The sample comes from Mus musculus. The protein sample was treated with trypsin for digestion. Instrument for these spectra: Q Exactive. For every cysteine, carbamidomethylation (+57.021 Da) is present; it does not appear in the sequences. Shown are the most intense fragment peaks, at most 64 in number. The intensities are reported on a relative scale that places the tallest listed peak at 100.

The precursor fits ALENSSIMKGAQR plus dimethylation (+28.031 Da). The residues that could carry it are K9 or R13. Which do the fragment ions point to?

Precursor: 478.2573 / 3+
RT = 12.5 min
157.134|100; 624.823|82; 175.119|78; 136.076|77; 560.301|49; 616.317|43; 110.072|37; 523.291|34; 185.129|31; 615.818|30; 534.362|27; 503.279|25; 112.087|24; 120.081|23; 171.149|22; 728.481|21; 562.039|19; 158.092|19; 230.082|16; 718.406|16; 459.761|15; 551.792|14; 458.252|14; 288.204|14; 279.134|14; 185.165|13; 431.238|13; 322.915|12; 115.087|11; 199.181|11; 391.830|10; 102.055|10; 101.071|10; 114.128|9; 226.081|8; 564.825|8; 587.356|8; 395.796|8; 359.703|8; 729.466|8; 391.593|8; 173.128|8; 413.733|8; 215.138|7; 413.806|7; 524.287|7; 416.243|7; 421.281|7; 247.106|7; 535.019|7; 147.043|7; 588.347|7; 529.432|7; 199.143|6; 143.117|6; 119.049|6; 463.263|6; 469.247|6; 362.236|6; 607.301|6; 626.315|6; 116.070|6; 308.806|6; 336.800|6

With the modification on K9 there is a fit to y1 at 175.119 and y4 at 431.238; with it on R13 there is not. The modified residue is K9: ALENSSIMK(me2)GAQR.

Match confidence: 90%
Peak labels:
- y1, 175.119
- y4, 431.238
- y5, 587.356
- y6, 718.406
- y6(2+), 359.703
- y7(2+), 416.243
- y8(2+), 459.761
- y9(2+), 503.279
- y10(2+), 560.301
- y11(2+), 624.823
- b2, 185.129
- y1-NH3, 158.092
- y10-NH3(2+), 551.792
- y11-H2O(2+), 615.818
- y11-NH3(2+), 616.317
- a2, 157.134
- imm. Q, 101.071
- imm. E, 102.055
- imm. R-NH3, 112.087